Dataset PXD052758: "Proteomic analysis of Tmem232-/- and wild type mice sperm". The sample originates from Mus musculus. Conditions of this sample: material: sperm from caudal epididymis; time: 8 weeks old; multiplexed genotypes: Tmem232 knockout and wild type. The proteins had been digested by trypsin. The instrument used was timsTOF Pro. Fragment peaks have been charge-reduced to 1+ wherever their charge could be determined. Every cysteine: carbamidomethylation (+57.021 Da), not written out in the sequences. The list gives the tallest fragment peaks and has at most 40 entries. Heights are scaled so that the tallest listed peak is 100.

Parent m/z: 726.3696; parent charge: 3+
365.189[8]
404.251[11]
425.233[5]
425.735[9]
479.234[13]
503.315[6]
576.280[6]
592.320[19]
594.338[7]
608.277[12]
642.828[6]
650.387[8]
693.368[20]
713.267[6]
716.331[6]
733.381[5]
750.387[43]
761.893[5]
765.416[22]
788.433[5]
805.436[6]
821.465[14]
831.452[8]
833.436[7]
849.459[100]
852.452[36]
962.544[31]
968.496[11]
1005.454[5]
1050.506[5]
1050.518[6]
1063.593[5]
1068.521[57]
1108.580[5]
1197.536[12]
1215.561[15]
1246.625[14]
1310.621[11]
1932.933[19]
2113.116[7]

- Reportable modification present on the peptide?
  Yes, namely oxidation on M10.

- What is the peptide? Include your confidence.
  NLHNITGVLM[Oxidation]TDSDFVSAVK [firm, 99%]

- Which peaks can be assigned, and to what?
  b3 at 365.189; y4 at 404.251; b8^2+ at 425.233; b4 at 479.234; y5 at 503.315; y11-CH4SO^2+ at 576.280; b5 at 592.320; y11^2+ at 608.277; y6 at 650.387; b6 at 693.368; b7 at 750.387; y7 at 765.416; a8 at 821.465; b8-H2O at 831.452; b8 at 849.459; y8 at 852.452; b9 at 962.544; y10-H2O at 1050.506; y10 at 1068.521; y11-H2O at 1197.536; y11 at 1215.561; y12-H2O at 1310.621; y18-NH3 at 1932.933